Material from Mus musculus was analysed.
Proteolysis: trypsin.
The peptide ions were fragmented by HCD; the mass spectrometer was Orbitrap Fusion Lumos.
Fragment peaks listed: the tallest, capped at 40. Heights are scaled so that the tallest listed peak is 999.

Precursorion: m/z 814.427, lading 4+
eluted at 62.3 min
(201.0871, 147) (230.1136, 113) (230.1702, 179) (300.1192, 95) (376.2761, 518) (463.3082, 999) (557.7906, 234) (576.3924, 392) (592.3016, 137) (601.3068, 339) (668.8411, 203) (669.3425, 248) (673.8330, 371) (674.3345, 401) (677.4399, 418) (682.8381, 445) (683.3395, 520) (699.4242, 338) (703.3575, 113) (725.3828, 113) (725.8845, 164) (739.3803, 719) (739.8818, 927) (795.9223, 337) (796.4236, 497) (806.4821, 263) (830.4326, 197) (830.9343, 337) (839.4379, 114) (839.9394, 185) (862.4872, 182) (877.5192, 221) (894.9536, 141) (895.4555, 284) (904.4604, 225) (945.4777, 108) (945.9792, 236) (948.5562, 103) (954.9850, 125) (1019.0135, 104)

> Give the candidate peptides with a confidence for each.
(tmt)-LLQDYHDSYLLSETQAEAAAETLSK(tmt) (prob. 99%)

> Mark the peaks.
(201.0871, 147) [internal-AE] (230.1136, 113) [internal-TQ] (230.1702, 179) [intact tag] (300.1192, 95) [?] (376.2761, 518) [y_1] (463.3082, 999) [y_2] (557.7906, 234) [b_7++] (576.3924, 392) [y_3] (592.3016, 137) [b_8-H2O++] (601.3068, 339) [b_8++] (668.8411, 203) [?] (669.3425, 248) [?] (673.8330, 371) [b_9-H2O++] (674.3345, 401) [b_9-H2O++ isotope] (677.4399, 418) [y_4] (682.8381, 445) [b_9++] (683.3395, 520) [b_9++ isotope] (699.4242, 338) [b_4] (703.3575, 113) [?] (725.3828, 113) [?] (725.8845, 164) [?] (739.3803, 719) [b_10++] (739.8818, 927) [b_10++ isotope] (795.9223, 337) [b_11++] (796.4236, 497) [b_11++ isotope] (806.4821, 263) [y_5] (830.4326, 197) [b_12-H2O++] (830.9343, 337) [b_12-H2O++ isotope] (839.4379, 114) [b_12++] (839.9394, 185) [b_12++ isotope] (862.4872, 182) [b_5] (877.5192, 221) [y_6] (894.9536, 141) [b_13-H2O++] (895.4555, 284) [b_13-H2O++ isotope] (904.4604, 225) [?] (945.4777, 108) [b_14-H2O++] (945.9792, 236) [b_14-NH3++] (948.5562, 103) [y_7] (954.9850, 125) [?] (1019.0135, 104) [?]

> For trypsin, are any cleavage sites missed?
None present.